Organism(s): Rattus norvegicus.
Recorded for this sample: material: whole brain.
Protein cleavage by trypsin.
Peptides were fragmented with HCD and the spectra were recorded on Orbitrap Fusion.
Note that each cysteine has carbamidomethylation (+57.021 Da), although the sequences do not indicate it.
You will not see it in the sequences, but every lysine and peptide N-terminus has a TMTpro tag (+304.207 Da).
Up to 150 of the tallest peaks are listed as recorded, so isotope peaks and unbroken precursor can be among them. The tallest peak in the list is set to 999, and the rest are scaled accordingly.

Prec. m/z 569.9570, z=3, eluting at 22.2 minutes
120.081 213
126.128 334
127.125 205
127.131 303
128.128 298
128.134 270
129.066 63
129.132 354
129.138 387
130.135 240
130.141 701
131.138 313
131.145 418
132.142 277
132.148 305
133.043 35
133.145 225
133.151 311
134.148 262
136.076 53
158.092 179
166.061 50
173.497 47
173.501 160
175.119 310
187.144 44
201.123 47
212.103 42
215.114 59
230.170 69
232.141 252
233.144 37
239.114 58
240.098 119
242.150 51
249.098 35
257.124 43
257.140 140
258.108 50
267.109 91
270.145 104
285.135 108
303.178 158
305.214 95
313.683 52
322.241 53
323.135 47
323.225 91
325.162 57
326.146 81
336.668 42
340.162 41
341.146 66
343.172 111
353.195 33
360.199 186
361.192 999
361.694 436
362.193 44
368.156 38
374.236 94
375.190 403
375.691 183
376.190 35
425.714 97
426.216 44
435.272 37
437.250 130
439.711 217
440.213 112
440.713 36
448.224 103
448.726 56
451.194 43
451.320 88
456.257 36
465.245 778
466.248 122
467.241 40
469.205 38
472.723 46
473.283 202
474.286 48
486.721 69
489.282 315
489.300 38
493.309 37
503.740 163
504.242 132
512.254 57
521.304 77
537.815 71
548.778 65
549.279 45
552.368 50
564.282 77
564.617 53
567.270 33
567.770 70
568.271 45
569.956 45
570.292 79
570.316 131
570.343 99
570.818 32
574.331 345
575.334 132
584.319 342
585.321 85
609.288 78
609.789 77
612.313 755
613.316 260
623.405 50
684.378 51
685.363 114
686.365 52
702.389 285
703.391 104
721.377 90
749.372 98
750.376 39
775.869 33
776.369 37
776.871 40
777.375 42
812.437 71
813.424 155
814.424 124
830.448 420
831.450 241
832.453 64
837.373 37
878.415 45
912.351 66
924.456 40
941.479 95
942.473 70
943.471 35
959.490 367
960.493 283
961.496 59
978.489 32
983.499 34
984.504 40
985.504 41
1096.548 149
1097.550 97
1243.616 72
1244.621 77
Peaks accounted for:
175.119,y1 +R
232.141,y2 +G
360.199,y3 +Q
473.283,y4 +L
574.331,y5 +T
702.389,y6 +Q
830.448,y7 +Q
959.490,y8 +E
1096.548,y9 +H
548.778,y9²⁺
1243.616,y10 +F
465.245,b1 +C
612.313,b2 +F
749.372,b3 +H
375.190,b3²⁺
878.415,b4 +E
439.711,b4²⁺
503.740,b5²⁺ +Q
567.770,b6²⁺ +Q
158.092,y1-NH3
215.114,y2-NH3
343.172,y3-NH3
456.257,y4-NH3
684.378,y6-H2O
685.363,y6-NH3
812.437,y7-H2O
813.424,y7-NH3
941.479,y8-H2O
609.288,b7-H2O²⁺
437.250,a1
584.319,a2
721.377,a3
564.282,p-NH3³⁺
569.956,p³⁺
239.114,internal HE-CO
240.098,internal EQ-H2O
242.150,internal LQ
249.098,internal HE-H2O
257.124,internal QQ
257.140,internal FH-CO
258.108,internal EQ
267.109,internal HE
285.135,internal FH
120.081,F immonium
133.043,C(cam) immonium
305.214,cleaved tag
126.128,reporter
127.125,reporter
127.131,reporter
128.128,reporter
128.134,reporter
129.132,reporter
129.138,reporter
130.135,reporter
130.141,reporter
131.138,reporter
131.145,reporter
132.142,reporter
132.148,reporter
133.145,reporter
133.151,reporter
134.148,reporter
233.144,y2 M+1
375.691,b3²⁺ M+1
376.190,b3²⁺ M+2
440.213,b4²⁺ M+1
440.713,b4²⁺ M+2
466.248,b1 M+1
474.286,y4 M+1
504.242,b5²⁺ M+1
549.279,y9²⁺ M+1
564.617,p-NH3³⁺ M+1
568.271,b6²⁺ M+1
570.292,p³⁺ M+1
575.334,y5 M+1
585.321,a2 M+1
609.789,b7-H2O²⁺ M+1
613.316,b2 M+1
686.365,y6-NH3 M+1
703.391,y6 M+1
750.376,b3 M+1
814.424,y7-NH3 M+1
831.450,y7 M+1
832.453,y7 M+2
960.493,y8 M+1
961.496,y8 M+2
1097.550,y9 M+1
1244.621,y10 M+1
Leading candidate: CFHEQQTLQGR (confident, 99%)
Modifications: only the fixed ones; Elemental formula: C66[13C]7H115N21[15N]2O22S; Error: +0.5 ppm; Bonds covered: 10 of 10; Protein match: Selenocysteine lyase (Scly, Q68FT9); Location: 101-111; Protein's organism: Rattus norvegicus; Neutral mass: 1706.849 Da; Order not shown by the fragments: none